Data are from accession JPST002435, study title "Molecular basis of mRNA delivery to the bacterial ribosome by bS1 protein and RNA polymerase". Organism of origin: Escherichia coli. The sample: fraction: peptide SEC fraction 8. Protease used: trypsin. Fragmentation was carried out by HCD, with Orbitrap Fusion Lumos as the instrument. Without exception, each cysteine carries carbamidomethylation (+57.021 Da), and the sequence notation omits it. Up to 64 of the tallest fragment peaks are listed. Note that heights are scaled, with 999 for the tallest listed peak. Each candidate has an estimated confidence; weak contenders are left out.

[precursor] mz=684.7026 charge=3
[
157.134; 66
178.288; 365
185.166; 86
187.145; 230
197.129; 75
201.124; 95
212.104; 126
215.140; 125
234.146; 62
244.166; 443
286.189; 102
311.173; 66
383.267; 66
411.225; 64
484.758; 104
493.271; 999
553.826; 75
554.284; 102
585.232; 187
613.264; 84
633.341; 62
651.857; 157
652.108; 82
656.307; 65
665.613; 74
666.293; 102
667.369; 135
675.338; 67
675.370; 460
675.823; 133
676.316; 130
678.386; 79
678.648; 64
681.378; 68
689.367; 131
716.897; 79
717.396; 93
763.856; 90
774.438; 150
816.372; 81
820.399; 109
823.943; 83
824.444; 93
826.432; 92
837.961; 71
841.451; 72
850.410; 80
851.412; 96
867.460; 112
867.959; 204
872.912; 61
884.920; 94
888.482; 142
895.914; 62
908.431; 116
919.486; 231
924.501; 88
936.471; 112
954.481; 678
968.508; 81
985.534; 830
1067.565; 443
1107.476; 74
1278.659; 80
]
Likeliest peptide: LGPE[+14.0157]E[+14.0157]ITADIPNVGEAALSK (0.35)
Explained peaks: {"234.146": "y2", "675.370": "y7", "774.438": "y8", "888.482": "y9", "985.534": "y10", "493.271": "y10++", "411.225": "b4", "554.284": "b5", "667.369": "b6", "954.481": "b9", "1067.565": "b10", "1278.659": "b12", "201.124": "y4-NH3++", "968.508": "y10-NH3", "484.758": "y10-NH3++", "936.471": "b9-H2O", "187.145": "int(IT-CO)", "197.129": "int(IT-H2O)", "212.104": "int(PN)", "215.140": "int(IT)", "311.173": "int(PNV)"}